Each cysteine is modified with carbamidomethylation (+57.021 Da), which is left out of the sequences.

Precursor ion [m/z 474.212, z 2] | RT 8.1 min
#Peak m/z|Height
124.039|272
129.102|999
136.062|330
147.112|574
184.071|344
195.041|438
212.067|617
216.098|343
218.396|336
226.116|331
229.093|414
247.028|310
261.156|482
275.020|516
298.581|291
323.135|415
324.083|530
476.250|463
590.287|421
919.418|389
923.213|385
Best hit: NNENTNNK
Estimated probability: 0.99
Modified residues: none
Calculated monoisotopic mass: 946.4104 Da
Share of listed intensity explained: 43%
Bond coverage: 5 of 7
Neutral mass: 946.409 Da
Order taken from the database: T5-N6
Peak identities: y1-H2O at 129.102, b2-NH3 at 212.067, y1 at 147.112, y2 at 261.156, y4 at 476.250, y5 at 590.287, b2 at 229.093

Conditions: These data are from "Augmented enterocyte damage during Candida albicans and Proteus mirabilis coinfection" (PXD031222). Species in the dataset: Candida albicans and Proteus mirabilis HI4320. The proteins had been digested by trypsin. Data acquired on Q Exactive HF.